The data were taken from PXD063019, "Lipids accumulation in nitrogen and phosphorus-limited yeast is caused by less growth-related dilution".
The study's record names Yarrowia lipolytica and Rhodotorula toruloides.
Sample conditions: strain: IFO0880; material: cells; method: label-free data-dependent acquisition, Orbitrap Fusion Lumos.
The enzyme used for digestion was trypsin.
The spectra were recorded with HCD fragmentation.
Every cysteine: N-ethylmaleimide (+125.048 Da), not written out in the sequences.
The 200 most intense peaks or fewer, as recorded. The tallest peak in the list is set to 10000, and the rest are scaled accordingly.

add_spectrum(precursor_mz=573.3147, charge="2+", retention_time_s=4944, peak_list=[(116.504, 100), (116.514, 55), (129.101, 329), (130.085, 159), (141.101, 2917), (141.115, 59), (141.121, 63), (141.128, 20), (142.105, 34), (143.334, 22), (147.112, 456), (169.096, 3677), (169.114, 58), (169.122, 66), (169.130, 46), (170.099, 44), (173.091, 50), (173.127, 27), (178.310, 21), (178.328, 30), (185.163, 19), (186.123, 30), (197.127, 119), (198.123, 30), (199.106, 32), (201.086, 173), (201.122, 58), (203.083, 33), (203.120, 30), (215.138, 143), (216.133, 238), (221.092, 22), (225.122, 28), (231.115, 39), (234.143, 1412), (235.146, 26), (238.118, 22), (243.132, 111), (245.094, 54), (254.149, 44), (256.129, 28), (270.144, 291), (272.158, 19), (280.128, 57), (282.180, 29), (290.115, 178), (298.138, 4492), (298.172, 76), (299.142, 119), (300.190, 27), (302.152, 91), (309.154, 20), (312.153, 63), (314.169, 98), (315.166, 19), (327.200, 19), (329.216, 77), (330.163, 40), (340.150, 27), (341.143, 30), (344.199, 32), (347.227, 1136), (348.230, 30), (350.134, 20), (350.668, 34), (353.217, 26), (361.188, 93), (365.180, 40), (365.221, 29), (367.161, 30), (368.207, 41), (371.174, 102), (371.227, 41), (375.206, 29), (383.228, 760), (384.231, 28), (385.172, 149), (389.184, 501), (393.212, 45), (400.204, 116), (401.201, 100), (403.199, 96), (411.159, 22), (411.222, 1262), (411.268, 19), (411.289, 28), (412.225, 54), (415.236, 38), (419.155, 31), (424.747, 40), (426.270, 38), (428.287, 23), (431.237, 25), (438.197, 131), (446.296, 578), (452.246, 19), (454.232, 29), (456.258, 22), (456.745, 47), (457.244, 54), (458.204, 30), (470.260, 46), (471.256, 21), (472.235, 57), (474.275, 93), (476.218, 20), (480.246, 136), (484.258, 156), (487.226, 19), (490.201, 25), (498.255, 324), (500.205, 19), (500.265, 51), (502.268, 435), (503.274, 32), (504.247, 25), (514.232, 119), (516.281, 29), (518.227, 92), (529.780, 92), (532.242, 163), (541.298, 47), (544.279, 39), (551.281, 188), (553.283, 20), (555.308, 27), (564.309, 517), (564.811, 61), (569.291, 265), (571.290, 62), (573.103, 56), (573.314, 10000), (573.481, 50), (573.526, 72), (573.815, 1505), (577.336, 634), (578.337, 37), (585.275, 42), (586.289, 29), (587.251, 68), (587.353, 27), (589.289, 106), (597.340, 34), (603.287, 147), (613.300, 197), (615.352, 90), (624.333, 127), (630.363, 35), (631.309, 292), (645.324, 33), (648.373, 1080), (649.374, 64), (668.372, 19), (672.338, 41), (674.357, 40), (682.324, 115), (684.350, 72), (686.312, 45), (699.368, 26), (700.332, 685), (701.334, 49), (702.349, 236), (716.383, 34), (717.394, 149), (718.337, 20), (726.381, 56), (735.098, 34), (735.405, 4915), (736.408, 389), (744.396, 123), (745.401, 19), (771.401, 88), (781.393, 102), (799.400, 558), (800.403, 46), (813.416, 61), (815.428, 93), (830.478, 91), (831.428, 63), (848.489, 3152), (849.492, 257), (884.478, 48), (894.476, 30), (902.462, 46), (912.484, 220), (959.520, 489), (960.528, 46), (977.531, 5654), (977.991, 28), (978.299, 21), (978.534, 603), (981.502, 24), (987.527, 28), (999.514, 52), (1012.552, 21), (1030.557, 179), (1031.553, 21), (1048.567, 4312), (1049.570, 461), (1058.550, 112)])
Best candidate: PAEISAMVLSK
Reliability: 99%
Modified residues: none
Calculated mass: 1144.6162 Da
Mass error: -1.2 ppm
Share of listed intensity explained: 90%
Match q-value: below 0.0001
Measured neutral mass: 1144.615 Da
Residues the ladder does not order: none
Assigned peaks:
573.314: prec 2+
977.531: y9
735.405: y7
298.138: b3
1048.567: y10
169.096: b2
848.489: y8
141.101: a2
573.815: prec 2+ isotope
234.143: y2
411.222: b4
347.227: y3
648.373: y6
383.228: a4
700.332: b7
577.336: y5
978.534: y9 isotope
446.296: y4
799.400: b8
564.309: prec-H2O 2+
389.184: SAMV internal
959.520: y9-H2O
1049.570: y10 isotope
147.112: y1
736.408: y7 isotope
129.101: y1-H2O
498.255: b5
270.144: a3
569.291: b6
849.492: y8 isotope
216.133: y2-H2O
912.484: b9
551.281: b6-H2O
1030.557: y10-H2O
290.115: SAM internal
201.086: AE internal
130.085: y1-NH3
717.394: y7-H2O
215.138: EI-CO internal
480.246: b5-H2O
299.142: b3 isotope
682.324: b7-H2O
243.132: EI internal
781.393: b8-H2O
401.201: AEIS internal
314.169: AEI internal
403.199: ISAM internal
830.478: y8-H2O
302.152: AMV internal
771.401: a8
329.216: y3-H2O
649.374: y6 isotope
312.153: EIS-H2O internal
564.811: prec-H2O 2+ isotope
201.122: IS internal
280.128: b3-H2O
412.225: b4 isotope
999.514: b10
173.091: AE-CO internal
701.334: b7 isotope
541.298: a6
800.403: b8 isotope
960.528: y9-H2O isotope
470.260: a5
393.212: b4-H2O
254.149: ISA-H2O internal
368.207: y7 2+
672.338: a7
424.747: y8 2+
330.163: EIS internal
231.115: MV internal
415.236: AMVL internal
578.337: y5 isotope
630.363: y6-H2O
203.083: AM internal
344.199: MVL internal
203.120: MV-CO internal
894.476: b9-H2O
348.230: y3 isotope
282.180: VLS-H2O internal
225.122: EI-H2O internal
384.231: a4 isotope
173.127: IS-CO internal
300.190: VLS internal
235.146: y2 isotope
981.502: b10-H2O
428.287: y4-H2O
1031.553: y10-H2O isotope
272.158: ISA internal